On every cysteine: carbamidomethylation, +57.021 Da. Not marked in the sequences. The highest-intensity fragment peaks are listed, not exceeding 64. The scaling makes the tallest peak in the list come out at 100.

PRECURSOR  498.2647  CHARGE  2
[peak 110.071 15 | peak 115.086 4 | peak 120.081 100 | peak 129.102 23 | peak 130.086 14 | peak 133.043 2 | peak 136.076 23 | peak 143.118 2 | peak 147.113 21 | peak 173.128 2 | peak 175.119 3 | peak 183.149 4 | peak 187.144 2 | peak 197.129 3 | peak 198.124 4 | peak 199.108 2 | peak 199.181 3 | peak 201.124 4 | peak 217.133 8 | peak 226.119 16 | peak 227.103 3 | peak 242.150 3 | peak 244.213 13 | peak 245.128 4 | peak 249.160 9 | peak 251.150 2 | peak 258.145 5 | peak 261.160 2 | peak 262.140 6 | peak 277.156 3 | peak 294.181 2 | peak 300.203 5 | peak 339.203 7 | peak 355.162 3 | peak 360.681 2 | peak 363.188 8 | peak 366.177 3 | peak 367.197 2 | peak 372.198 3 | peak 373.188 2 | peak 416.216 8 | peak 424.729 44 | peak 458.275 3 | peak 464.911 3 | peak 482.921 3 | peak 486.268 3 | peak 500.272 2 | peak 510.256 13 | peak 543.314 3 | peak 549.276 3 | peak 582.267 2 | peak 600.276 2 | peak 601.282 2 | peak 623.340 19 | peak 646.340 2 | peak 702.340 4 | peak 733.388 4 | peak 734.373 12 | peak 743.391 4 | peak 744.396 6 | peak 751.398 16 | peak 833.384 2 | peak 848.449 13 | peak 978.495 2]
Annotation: [(147.113, "y1"), (262.140, "y2"), (363.188, "y3"), (510.256, "y4"), (623.340, "y5"), (751.398, "y6"), (848.449, "y7"), (424.729, "y7²⁺"), (245.128, "b2"), (373.188, "b3"), (486.268, "b4"), (129.102, "y1-H2O"), (130.086, "y1-NH3"), (733.388, "y6-H2O"), (367.197, "y6-H2O²⁺"), (416.216, "y7-NH3²⁺"), (217.133, "a2"), (458.275, "a4"), (198.124, "int. PQ-CO"), (226.119, "int. PQ"), (242.150, "int. QL"), (261.160, "int. LF"), (339.203, "int. PQL"), (120.081, "F immonium")]
Putative peptide: FPQLFTDK
Estimated confidence: almost certain
Other contenders: none in contention
Mass error: +2.5 ppm; Intensity explained: 66%; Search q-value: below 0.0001; Species: Entamoeba histolytica; Neutral mass: 994.515 Da; Order taken from the database: none

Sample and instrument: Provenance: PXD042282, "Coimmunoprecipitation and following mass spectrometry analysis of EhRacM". The sample originates from Entamoeba histolytica HM-1:IMSS. Sample details: strain: HM-1:IMSS; material: trophozoites; genotype: HA-EhRacM overexpression; treatment: DSP crosslinking; medium: BIS medium; extract: anti-HA co-immunoprecipitation eluate. The digest was prepared with trypsin. The peptides were measured on Orbitrap Fusion Lumos.